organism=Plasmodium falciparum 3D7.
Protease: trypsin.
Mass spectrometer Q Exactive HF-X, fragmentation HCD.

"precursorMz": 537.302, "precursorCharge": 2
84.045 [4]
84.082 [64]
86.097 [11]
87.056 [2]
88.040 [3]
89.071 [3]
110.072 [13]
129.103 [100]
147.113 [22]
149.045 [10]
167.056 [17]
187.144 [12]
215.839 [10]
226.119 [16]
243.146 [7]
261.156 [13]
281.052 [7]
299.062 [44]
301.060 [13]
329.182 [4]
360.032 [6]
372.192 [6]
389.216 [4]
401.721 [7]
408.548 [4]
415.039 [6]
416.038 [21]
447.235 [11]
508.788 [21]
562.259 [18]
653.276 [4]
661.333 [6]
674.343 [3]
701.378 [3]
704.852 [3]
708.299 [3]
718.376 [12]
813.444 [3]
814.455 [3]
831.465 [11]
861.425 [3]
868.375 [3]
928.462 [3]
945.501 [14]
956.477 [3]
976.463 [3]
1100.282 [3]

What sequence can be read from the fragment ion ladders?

The precursor at m/z 537.302 with charge 2+ has a neutral mass of 1072.589 Da.

Start at 19.018 (water plus a proton) and follow the y series from the C-terminus:
y1 147.113: +128.095 = K
y2 261.156: +114.043 = N
y3 389.216: +128.060 = Q
y(n) 718.376: +329.160 = a gap (residues unknown)
y(n) 831.465: +113.089 = L/I
y(n) 945.501: +114.036 = N
The last y ion falls 128.10 short of MH+, which corresponds to K

Series: b; read from: N-terminus; start: a proton (1.007):
b2 243.146: +242.139 = maybe E + L/I, or K + N; order not shown
b(n) 813.444: +570.298 = a gap (residues unknown)
From the end of the b ladder to the whole peptide (MH+, less water): 242.14 = maybe E + L/I, or K + N; order not shown

From these steps alone: KNL{329.160}QNK. Read L as L or I.

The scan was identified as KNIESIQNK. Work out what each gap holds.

329.160 = ESI (calculated 329.159)
Total: 1072.588 Da calculated, 1072.589 Da from the precursor.

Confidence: 99%
Peak labels:
y1 147.113
y2 261.156
y3 389.216
y6 718.376
y7 831.465
y8 945.501
b2 243.146
b7 813.444
y1-18 129.103
y3-17 372.192
b2-17 226.119
SIQ internal 329.182
immonium E-18 84.045
immonium K-17 84.082
immonium L/I 86.097
immonium N 87.056